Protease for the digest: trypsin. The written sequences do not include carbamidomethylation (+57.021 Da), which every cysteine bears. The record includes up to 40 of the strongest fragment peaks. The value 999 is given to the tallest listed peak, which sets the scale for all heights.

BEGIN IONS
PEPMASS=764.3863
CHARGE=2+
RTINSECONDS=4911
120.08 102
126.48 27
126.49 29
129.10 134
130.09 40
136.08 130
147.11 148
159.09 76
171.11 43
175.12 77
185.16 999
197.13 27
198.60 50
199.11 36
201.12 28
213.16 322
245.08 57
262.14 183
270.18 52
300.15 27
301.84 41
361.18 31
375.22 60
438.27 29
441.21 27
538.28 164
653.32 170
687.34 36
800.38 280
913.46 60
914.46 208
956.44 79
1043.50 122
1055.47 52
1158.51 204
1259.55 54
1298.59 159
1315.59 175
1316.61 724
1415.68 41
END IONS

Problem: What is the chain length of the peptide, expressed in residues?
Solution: 13 residues.

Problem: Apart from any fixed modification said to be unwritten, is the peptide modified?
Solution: Modifications to report: none.

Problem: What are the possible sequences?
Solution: VLGTDELFDYLDK (confidence 0.99)

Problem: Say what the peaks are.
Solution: [(129.10, "y1-H2O"), (130.09, "y1-NH3"), (136.08, "immonium Y"), (147.11, "y1"), (171.11, "internal-LG"), (185.16, "a2"), (213.16, "b2"), (245.08, "internal-DE"), (262.14, "y2"), (270.18, "b3"), (375.22, "y3"), (538.28, "y4"), (653.32, "y5"), (800.38, "y6"), (913.46, "y7"), (1298.59, "y11-NH3"), (1315.59, "y11")]

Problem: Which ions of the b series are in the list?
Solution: b2 and b3.